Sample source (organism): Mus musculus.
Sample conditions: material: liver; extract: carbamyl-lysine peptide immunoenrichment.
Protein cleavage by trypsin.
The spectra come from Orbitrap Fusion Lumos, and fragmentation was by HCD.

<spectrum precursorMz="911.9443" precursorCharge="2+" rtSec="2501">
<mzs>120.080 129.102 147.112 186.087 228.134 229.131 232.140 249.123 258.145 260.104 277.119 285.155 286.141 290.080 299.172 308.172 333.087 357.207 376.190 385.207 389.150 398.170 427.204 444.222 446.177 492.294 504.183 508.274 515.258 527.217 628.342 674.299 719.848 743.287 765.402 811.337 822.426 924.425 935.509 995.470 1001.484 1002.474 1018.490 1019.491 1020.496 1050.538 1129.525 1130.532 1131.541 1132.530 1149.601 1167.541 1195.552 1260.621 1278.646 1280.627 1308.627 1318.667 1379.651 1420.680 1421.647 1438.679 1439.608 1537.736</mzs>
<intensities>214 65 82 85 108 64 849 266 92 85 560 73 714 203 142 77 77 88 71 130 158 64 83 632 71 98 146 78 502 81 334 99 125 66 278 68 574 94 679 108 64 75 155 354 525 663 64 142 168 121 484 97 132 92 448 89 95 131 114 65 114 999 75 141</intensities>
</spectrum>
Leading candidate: GDLVC[+57.0215]EVDLGHLAPDGR
P(correct): 0.99
Mods: carbamidomethylation on C5
Precursor error: +3.3 ppm
Matched intensity: 64%
Bonds covered: 12 of 16
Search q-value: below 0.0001
Source protein: Prostaglandin reductase-3 (Ptgr3, Q8BGC4)
Position in protein: 326-342
Taxon: Mus musculus
Ions assigned: y2 +GR = 232.14 | y4 +PD = 444.22 | y5 +A = 515.26 | y6 +L = 628.34 | y7 +H = 765.40 | y8 +G = 822.43 | y9 +L = 935.51 | y10 +D = 1050.54 | y11 +V = 1149.60 | y12 +E = 1278.65 | y13 +C[+57.0215] = 1438.68 | y13++ = 719.85 | y14 +V = 1537.74 | b3 +GDL = 286.14 | b4 +V = 385.21 | b11 = 1195.55 | b12 +L = 1308.63 | b13 +A = 1379.65 | y12-H2O = 1260.62 | y13-H2O = 1420.68 | y13-NH3 = 1421.65 | a3 = 258.15 | a11 = 1167.54 | a12 = 1280.63 | internal-C[+57.0215]E = 290.08 | internal-LGH = 308.17 | internal-VC[+57.0215]E = 389.15